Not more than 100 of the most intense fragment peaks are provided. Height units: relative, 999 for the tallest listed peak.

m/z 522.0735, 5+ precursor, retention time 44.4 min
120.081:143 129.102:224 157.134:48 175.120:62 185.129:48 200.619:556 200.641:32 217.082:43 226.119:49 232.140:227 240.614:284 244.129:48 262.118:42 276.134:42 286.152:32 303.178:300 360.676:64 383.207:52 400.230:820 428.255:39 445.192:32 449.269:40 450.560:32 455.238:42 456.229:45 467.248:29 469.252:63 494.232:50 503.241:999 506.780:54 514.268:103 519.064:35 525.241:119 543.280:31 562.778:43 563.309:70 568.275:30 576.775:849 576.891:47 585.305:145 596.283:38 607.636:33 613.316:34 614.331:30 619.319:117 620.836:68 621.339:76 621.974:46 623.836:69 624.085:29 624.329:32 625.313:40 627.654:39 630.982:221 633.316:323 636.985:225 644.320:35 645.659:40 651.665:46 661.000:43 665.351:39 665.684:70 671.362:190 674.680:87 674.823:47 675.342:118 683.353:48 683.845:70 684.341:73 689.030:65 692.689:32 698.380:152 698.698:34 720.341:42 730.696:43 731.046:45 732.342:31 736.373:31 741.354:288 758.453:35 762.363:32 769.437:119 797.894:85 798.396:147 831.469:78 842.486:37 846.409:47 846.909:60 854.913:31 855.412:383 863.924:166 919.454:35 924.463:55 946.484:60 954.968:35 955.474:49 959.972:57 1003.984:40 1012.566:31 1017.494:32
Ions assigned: y1 +R at 175.12, y2 +G at 232.14, y3 +A at 303.18, y4 +P at 400.23, y4^2 at 200.62, y5 +N at 514.27, y6 +A at 585.31, y8 +AI at 769.44, y9^2 +K at 449.27, y10 +D at 1012.57, y10^2 at 506.78, y12^2 +DL at 620.84, y13^2 +T at 671.36, b2 +ER at 286.15, b5 +YRD at 720.34, b5^2 at 360.68, b8^2 +LGD at 503.24, b9^2 +F at 576.78, b10^2 +I at 633.32, b11^2 +T at 683.85, b11^3 at 456.23, b12^2 +D at 741.35, b13^2 +L at 797.89, b14^2 +D at 855.41, b15^2 +K at 919.45, b15^3 at 613.32, b16^2 +A at 954.97, b16^3 at 636.99, b17^3 +I at 674.68, b19^3 +AN at 736.37, y4-NH3 at 383.21, y6-NH3 at 568.28, b8-H2O^2 at 494.23, b12-H2O^2 at 732.34, b14-H2O^2 at 846.41, b14-NH3^2 at 846.91, int AI-CO at 157.13, int AI at 185.13, int TD at 217.08, int PAG at 226.12, int DK at 244.13, int TDLD at 445.19, imm(F) at 120.08, y12^2+i at 621.34, b11^2+i at 684.34, b13^2+i at 798.40, b16^2+i at 955.47
Putative peptide: ERYRDLGDFITDLDKAIANPAGR
Chance of being right: 99%
Other candidates: n/a
Modified residues: none; Elemental formula: C113H180N34O37; Calculated mass: 2605.3249 Da; Precursor mass error: +2.4 ppm; Cleavages seen: 17 of 22; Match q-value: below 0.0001; Protein match: Serine/threonine protein kinase (Amuc_0196, B2UM91); Measured neutral mass: 2605.331 Da

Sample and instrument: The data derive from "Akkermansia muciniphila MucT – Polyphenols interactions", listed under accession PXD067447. Source species: Akkermansia muciniphila ATCC BAA-835. Recorded for this sample: strain: MucT (ATCC BAA-835); material: cells; medium: basal medium; treatment: vehicle control; time: 21 h. Enzyme used for proteolysis: trypsin. The instrument in this experiment was Orbitrap Exploris 480; ions were fragmented by HCD.